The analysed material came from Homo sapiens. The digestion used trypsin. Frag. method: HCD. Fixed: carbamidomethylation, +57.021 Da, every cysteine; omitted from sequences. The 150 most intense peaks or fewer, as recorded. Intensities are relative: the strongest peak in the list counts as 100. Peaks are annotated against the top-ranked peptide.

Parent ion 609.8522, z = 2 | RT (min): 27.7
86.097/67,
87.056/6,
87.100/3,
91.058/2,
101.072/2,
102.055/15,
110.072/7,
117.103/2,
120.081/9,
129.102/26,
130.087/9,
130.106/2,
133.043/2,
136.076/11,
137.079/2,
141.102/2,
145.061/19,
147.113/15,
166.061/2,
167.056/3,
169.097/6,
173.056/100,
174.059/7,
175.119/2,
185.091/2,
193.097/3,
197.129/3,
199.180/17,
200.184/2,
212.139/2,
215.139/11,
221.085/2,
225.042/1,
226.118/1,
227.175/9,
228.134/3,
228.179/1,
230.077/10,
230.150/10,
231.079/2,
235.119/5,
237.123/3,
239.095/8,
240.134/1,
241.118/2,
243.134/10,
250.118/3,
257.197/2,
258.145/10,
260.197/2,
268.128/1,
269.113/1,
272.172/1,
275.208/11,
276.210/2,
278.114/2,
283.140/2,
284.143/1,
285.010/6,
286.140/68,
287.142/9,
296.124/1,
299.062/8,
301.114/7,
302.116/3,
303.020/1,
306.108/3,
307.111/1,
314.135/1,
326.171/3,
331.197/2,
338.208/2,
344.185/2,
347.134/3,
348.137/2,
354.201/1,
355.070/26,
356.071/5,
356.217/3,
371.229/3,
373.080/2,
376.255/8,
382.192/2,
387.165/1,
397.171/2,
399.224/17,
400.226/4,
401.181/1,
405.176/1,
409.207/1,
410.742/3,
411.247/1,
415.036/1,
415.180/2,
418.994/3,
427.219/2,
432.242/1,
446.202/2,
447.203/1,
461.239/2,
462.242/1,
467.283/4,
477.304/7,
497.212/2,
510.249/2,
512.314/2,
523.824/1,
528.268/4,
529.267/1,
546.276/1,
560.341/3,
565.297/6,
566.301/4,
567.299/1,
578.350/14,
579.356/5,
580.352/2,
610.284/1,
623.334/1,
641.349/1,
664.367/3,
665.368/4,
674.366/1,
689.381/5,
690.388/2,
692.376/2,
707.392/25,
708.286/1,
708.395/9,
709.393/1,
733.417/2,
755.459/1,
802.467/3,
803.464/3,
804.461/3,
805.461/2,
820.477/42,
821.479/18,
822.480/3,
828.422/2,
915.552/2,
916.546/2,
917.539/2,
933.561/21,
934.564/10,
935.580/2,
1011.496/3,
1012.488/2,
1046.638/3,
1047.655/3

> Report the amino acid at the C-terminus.
Lysine (K)

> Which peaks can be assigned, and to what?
[(173.056, "b1"), (286.140, "b2"), (86.097, "imm(L/I)"), (820.477, "y7"), (129.102, "y1-18"), (707.392, "y6"), (933.561, "y8"), (145.061, "a1"), (821.479, "y7 13C"), (199.180, "int II-28"), (399.224, "b3"), (147.113, "y1"), (102.055, "imm(E)"), (578.350, "y5"), (275.208, "y2"), (215.139, "int LE-28"), (230.150, "int TK"), (934.564, "y8 13C"), (258.145, "a2"), (243.134, "int LE"), (130.087, "y1-17"), (227.175, "int II"), (287.142, "b2 13C"), (708.395, "y6 13C"), (376.255, "y3"), (174.059, "b1 13C"), (477.304, "y4"), (689.381, "y6-18"), (579.356, "y5 13C"), (467.283, "y8^2"), (400.226, "b3 13C"), (822.480, "y7 13C2"), (356.217, "int ILE"), (802.467, "y7-18"), (87.100, "imm(L/I) 13C"), (1046.638, "y9"), (371.229, "a3"), (410.742, "y7^2"), (560.341, "y5-18"), (803.464, "y7-18 13C"), (212.139, "int TK-18"), (130.106, "y1-18 13C"), (915.552, "y8-18"), (690.388, "y6-18 13C"), (257.197, "y2-18"), (331.197, "int TTK"), (338.208, "int ILE-18"), (276.210, "y2 13C"), (200.184, "int II-28 13C"), (641.349, "b5"), (523.824, "y9^2"), (268.128, "b2-18"), (354.201, "y6^2"), (432.242, "int TTTK"), (411.247, "y7^2 13C"), (623.334, "b5-18"), (709.393, "y6 13C2"), (228.179, "int II 13C")]

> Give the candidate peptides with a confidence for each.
{"[Carbamyl]-EIILETTTKK": "99%"}

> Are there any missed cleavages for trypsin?
Total missed: 1 (after K9).

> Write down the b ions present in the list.
b1, b2, b3 and b5.

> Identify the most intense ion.
m/z 173.056 is labelled b1, which refers to the first residue (E), charge 1+.

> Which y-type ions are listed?
y1, y2, y3, y4, y5, y6, y7, y8 and y9.